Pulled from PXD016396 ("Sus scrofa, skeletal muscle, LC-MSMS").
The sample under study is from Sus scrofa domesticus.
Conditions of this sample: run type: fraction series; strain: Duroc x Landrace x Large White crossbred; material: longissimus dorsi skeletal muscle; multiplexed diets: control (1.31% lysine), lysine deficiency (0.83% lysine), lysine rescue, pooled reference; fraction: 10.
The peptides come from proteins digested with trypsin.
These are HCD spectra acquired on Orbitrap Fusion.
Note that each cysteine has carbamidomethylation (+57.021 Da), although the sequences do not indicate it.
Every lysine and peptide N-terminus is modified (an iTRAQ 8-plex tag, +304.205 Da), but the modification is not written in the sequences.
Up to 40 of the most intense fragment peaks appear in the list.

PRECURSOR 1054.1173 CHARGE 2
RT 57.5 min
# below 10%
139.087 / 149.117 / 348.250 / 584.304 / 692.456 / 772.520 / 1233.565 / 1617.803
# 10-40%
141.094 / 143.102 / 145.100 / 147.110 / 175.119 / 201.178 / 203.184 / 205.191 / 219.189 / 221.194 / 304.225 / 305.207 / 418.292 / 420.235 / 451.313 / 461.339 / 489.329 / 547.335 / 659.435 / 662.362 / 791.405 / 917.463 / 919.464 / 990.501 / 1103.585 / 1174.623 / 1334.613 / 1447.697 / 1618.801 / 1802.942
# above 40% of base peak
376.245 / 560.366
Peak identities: 451.313 is y1+ +K, 692.456 is y3+ +LQ, 418.292 is b1+ +I, 547.335 is b2+ +E, 662.362 is b3+ +D, 791.405 is b4+ +E, 919.464 is b5+ +Q, 990.501 is b6+ +A, 1103.585 is b7+ +L, 1174.623 is b8+ +A
Potential peptides:
1. IEDEQALAIQLQK	uncertain
2. IEDEQALALQLQK	uncertain
I/L variants: identical fragment masses.
Measured neutral mass: 2106.220 Da
Looks chimeric with: AIAVLTSGGDAQGMNAAVR, 2+, precursor 1053.57. Ions: 175.119 is y1+, 489.329 is b2+, 560.366 is b3+, 659.435 is b4+, 772.520 is b5+, 917.463 is y9+, 1233.565 is y13+, 1447.697 is y15+